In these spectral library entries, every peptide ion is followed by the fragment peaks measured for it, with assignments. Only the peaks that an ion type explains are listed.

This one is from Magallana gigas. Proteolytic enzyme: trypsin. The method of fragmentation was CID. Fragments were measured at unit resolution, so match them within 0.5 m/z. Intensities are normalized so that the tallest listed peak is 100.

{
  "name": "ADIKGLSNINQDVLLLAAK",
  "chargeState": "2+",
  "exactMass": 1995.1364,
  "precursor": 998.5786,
  "msms": [[402.32, 2, "y4+"], [515.37, 2, "y5+"], [628.42, 2, "y6+"], [685.41, 2, "b7+"], [727.53, 5, "y7+"], [842.49, 2, "y8+"], [849.06, 8, "y16++"], [894.48, 1, "b9-H2O+"], [895.49, 2, "b9-NH3+"], [896.55, 4, "y17-H2O++"], [905.71, 100, "y17++"], [912.49, 5, "b9+"], [970.53, 3, "y9+"], [1084.61, 13, "y10+"], [1085.67, 3, "y10+ M+1"], [1197.67, 6, "y11+"], [1198.68, 1, "y11+ M+1"], [1269.52, 4, "b12+"], [1311.69, 7, "y12+"], [1312.69, 3, "y12+ M+1"], [1398.64, 15, "y13+"], [1399.70, 4, "y13+ M+1"], [1481.69, 3, "b14+"], [1511.76, 3, "y14+"], [1512.77, 2, "y14+ M+1"], [1568.74, 17, "y15+"], [1569.75, 7, "y15+ M+1"], [1594.80, 3, "b15+"], [1595.90, 2, "b15+ M+1"], [1707.86, 4, "b16+"], [1708.96, 2, "b16+ M+1"], [1778.79, 2, "b17+"], [1779.85, 1, "b17+ M+1"]]
}
Probability correct: 0.99

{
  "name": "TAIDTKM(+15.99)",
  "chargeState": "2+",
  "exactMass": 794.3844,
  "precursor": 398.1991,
  "msms": [[145.16, 16, "a2+"], [155.04, 4, "b2-H2O+"], [166.07, 3, "y1+"], [173.04, 34, "b2+"], [286.28, 5, "b3+"], [312.28, 12, "y5++"], [389.37, 45, "precursor-H2O++"], [492.30, 3, "y4-H2O+"], [502.26, 3, "b5+"], [510.29, 38, "y4+"], [605.40, 3, "y5-H2O+"], [623.35, 100, "y5+"], [630.38, 5, "b6+"], [694.45, 2, "y6+"]]
}
Probability correct: 0.95

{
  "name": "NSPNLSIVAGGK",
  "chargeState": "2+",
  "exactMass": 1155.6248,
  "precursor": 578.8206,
  "msms": [[202.12, 5, "b2+"], [332.30, 3, "y4+"], [431.34, 3, "y5+"], [478.37, 82, "y10++"], [498.27, 4, "a5+"], [508.41, 3, "b5-H2O+"], [509.30, 3, "b5-NH3+"], [526.34, 4, "b5+"], [544.43, 34, "y6+"], [545.47, 8, "y6+ M+1"], [569.80, 100, "precursor-H2O++"], [631.45, 13, "y7+"], [955.55, 42, "y10+"], [956.57, 3, "y10+ M+1"]]
}
Probability correct: 0.99

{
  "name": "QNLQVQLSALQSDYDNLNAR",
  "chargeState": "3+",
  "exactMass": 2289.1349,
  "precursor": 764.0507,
  "msms": [[360.30, 48, "y3+"], [548.39, 61, "b10++"], [566.38, 24, "b5-NH3+"], [583.42, 38, "b5+"], [587.49, 27, "y5+"], [598.53, 21, "y10++"], [612.67, 25, "b11++"], [655.05, 21, "y11++"], [656.06, 58, "b12++"], [702.52, 49, "y6+"], [713.67, 24, "b13++"], [734.17, 39, "y13++"], [824.49, 30, "b7+"], [865.59, 47, "y7+"], [903.97, 31, "y16++"], [911.49, 21, "b8+"], [965.98, 100, "b17++"], [980.48, 61, "y8+"], [981.47, 21, "y8+ M+1"], [1058.78, 93, "b19++"], [1067.55, 77, "y9+"], [1068.60, 29, "y9+ M+1"], [1195.55, 33, "y10+"]]
}
Probability correct: 0.99